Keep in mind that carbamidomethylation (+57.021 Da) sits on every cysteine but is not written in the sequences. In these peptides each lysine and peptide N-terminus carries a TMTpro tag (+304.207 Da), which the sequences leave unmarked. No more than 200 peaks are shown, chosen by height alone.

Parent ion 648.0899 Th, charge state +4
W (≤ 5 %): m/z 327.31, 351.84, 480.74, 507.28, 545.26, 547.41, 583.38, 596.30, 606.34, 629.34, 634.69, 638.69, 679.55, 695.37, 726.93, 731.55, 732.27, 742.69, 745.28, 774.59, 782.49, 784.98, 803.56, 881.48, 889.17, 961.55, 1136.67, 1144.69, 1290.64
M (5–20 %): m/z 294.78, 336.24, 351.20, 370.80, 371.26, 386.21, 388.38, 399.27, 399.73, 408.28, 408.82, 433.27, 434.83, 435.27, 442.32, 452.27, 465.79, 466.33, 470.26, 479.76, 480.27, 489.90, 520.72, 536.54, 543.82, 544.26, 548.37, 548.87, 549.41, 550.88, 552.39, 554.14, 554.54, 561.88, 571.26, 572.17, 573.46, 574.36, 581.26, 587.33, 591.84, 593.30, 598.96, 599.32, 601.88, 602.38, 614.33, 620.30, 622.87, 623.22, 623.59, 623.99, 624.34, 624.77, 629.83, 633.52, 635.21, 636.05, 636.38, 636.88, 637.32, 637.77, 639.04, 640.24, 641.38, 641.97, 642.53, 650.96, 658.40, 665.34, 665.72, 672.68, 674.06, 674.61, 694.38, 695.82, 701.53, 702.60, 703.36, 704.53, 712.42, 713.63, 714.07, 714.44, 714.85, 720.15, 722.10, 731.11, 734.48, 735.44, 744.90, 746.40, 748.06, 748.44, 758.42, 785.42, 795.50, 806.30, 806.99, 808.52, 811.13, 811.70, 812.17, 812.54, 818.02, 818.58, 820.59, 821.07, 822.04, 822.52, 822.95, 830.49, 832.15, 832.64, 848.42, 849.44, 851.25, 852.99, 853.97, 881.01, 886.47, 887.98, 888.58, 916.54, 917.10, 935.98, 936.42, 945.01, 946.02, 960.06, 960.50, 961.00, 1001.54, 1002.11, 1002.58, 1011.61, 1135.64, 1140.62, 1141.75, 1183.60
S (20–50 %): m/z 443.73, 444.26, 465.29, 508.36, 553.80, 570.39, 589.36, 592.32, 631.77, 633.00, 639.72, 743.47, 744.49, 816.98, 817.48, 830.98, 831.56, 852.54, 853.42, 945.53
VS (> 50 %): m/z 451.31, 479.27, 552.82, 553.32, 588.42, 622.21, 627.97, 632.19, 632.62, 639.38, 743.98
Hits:
1) AGHTSGAAM[Oxidation]WPGTDVEIHK - secure, 99%
Modified residues: oxidation on M9
Formula: C101[13C]14H179N27[15N]4O34S
Theoretical neutral mass: 2588.3303 Da
Explained intensity: 21%
Bonds covered: 13 of 18
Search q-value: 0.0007
From protein: Ectonucleotide pyrophosphatase/phosphodiesterase family member 5 (ENPP5, G7MPH5)
Order not fixed by the main ion series: A1-G2, T4-S5, P11-D14
Fragment matches:
b6 2+	408.28
b2	433.27
y1	451.31
y1 isotope	452.27
y5 2+	465.29
b8 2+	479.27
b9 2+	552.82
b3	570.39
b3 isotope	571.26
y2	588.42
y2 isotope	589.36
y3	701.53
y10 2+	743.47
b5	758.42
y11 2+	816.98
y4	830.49
b14 2+	830.98
y12 2+	852.54
b7	886.47
y14 2+	916.54
b16 2+	945.01
b10	1290.64

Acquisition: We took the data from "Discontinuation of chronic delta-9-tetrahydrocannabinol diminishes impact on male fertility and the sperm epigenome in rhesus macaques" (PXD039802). The sample derives from Macaca mulatta. Experimental condition: run type: fraction series; material: seminal fluid; mixed conditions: pre-THC, moderate THC, heavy THC and post-discontinuation samples plus pooled reference. The enzyme used for digestion was trypsin. The mass spectrometer was Orbitrap Fusion. Fragments were measured at unit resolution, so match them within 0.5 m/z.